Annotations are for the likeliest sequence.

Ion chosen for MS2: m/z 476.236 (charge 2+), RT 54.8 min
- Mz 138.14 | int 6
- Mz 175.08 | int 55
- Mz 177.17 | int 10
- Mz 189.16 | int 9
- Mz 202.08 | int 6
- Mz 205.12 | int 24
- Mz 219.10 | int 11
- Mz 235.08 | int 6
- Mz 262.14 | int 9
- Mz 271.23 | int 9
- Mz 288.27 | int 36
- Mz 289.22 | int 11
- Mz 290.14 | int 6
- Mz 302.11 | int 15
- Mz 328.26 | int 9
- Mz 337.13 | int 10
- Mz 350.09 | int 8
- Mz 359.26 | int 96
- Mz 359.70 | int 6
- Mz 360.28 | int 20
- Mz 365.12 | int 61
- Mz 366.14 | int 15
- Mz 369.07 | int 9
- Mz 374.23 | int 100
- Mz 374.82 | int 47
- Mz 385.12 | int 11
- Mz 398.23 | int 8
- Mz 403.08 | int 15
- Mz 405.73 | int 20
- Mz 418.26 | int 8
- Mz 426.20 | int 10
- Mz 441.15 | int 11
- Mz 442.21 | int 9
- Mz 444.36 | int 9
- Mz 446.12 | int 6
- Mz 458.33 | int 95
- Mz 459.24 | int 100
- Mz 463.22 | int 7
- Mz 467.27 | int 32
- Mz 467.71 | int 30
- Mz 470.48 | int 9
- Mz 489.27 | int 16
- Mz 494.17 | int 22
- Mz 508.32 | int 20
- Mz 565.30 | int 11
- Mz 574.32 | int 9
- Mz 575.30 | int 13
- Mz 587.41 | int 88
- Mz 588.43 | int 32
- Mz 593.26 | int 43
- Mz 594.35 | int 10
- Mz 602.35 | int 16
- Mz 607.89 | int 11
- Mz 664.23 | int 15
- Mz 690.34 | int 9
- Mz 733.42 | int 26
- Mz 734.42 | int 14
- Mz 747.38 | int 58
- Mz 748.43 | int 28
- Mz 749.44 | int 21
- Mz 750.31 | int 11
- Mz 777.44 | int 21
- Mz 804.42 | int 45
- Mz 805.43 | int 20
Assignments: y(1) +R 175.08 | y(2) +L 288.27 | y(3) +A 359.26 | y(4) +V 458.33 | y(5) +E 587.41 | y(6) +C(cam) 747.38 | y(6)(2+) 374.23 | y(7) +G 804.42 | b(2) +FG 205.12 | b(3) +C(cam) 365.12 | b(4) +E 494.17 | b(5) +V 593.26 | b(6) +A 664.23 | b(7) +L 777.44 | y(2)-NH3 271.23 | b(5)-H2O 575.30 | a(2) 177.17 | a(3) 337.13 | a(5) 565.30 | p-H2O(2+) 467.27 | b(3) isotope 366.14 | y(5) isotope 588.43 | b(5) isotope 594.35 | y(6) isotope 748.43 | y(7) isotope 805.43
Peptide: FGC(cam)EVALR
Assignment confidence: confident, 99%
Modified residues: carbamidomethylation on C3 | Protein: Uncharacterized protein (AB1Y20_004801, A0AB34IXJ8) | Taxon: Prymnesium parvum | Measured neutral mass: 950.457 Da

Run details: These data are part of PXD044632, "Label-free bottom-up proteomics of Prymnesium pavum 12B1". Organism: Prymnesium parvum. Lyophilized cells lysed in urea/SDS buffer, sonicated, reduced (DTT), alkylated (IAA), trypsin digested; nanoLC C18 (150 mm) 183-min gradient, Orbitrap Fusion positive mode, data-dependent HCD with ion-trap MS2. Experimental condition: strain: 12B1; material: lyophilized cell pellet; extract: tryptic peptides (urea/SDS lysate). Proteins were proteolysed with trypsin. Instrument: Orbitrap Fusion, CID. Low-resolution MS/MS; allow 0.5 m/z on fragment masses.